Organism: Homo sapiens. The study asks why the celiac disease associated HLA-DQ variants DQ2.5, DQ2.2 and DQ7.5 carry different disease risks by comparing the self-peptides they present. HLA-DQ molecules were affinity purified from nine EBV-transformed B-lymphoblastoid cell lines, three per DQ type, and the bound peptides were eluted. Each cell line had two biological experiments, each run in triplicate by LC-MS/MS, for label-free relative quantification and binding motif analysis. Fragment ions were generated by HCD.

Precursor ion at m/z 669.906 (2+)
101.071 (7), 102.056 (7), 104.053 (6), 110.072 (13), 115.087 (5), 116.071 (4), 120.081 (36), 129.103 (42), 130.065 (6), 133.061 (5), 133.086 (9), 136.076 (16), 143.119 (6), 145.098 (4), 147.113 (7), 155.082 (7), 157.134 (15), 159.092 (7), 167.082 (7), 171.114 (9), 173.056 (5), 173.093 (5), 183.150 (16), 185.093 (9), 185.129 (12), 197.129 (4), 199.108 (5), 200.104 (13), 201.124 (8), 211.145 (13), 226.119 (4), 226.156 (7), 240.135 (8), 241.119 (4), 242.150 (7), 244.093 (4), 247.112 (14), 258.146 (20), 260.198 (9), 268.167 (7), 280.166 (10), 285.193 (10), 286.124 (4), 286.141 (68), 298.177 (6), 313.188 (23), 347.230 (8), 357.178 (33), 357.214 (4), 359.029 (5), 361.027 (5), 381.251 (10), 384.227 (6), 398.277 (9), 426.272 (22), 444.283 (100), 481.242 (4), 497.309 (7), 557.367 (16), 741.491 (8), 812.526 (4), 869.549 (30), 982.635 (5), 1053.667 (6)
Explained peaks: y1-H2O 129.103, internal-GI-CO 143.119, y1 147.113, internal-IA-CO 157.134, internal-PS-H2O 167.082, internal-GI 171.114, b2 173.056, internal-LP-CO 183.150, internal-PS 185.093, internal-IA 185.129, internal-GAA 200.104, internal-SL 201.124, internal-LP 211.145, internal-GIA 242.150, a3 258.146, y2 260.198, internal-LPS-H2O 280.166, b3 286.141, internal-LPS 298.177, internal-AIGA 313.188, y3 347.230, b4 357.178, y4-H2O 426.272, y4 444.283, y5 557.367, y7 741.491, y8 812.526, y9 869.549, y10 982.635, y11 1053.667
Best candidate: DGIAIGAALLPSLK, probability 0.99
Modified residues: none
Elemental formula: C61H107N15O18
Cleavages seen: 11 of 13
Protein: Bridge-like lipid transfer protein family member 1 (BLTP1, Q2LD37)
Residues: 2985-2998
Species: Homo sapiens
Order taken from the database: D1-G2, A8-L9